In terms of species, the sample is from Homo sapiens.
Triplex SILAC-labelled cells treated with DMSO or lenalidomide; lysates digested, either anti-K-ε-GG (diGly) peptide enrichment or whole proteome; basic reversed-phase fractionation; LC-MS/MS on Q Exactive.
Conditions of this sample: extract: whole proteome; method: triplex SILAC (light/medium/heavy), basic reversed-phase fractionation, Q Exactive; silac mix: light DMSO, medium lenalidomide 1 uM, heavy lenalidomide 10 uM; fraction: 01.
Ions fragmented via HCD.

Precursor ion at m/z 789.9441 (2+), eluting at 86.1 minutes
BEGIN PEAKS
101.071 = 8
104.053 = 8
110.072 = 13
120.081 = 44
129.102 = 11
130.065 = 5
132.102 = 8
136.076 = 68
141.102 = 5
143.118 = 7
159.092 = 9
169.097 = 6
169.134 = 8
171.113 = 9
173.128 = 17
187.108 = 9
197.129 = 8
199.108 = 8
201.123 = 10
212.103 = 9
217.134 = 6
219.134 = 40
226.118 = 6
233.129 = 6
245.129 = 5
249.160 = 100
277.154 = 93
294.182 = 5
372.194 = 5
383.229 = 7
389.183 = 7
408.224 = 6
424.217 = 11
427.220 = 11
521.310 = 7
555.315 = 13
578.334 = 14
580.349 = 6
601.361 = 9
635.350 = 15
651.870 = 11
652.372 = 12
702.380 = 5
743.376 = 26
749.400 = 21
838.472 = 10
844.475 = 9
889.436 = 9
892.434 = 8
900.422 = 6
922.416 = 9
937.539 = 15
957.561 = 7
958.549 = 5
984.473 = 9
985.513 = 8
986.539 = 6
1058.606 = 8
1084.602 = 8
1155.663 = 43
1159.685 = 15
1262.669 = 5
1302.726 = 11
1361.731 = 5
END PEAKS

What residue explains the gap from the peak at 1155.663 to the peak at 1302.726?
The gap amounts to 147.063; the matching residue is phenylalanine (F) at residue mass 147.068.

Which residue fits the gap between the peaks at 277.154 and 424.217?
Taking the difference yields 147.063, in agreement with phenylalanine (F), residue mass 147.068.

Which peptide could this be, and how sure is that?
YIFPTLDKPSVVSL
Match probability: 0.99

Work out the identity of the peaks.
y1 132.10 | y2 219.13 | y6 601.36 | y8 844.48 | y9 957.56 | y10 1058.61 | y11 1155.66 | y11 2+ 578.33 | y12 1302.73 | y12 2+ 651.87 | b2 277.15 | b3 424.22 | y2-H2O 201.12 | a2 249.16 | int SV-H2O 169.10 | int PT-CO 171.11 | int SV 187.11 | int PT 199.11 | int FP-CO 217.13 | int FP 245.13 | int PSVV 383.23 | int PTLD 427.22 | int PTLDK 555.32 | Imm-F 120.08 | Imm-Y 136.08 | y12 2+ isotope 652.37

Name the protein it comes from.
Rho guanine nucleotide exchange factor 2 (ARHGEF2, Q92974), residues 510 to 523.

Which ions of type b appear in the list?
b2 and b3.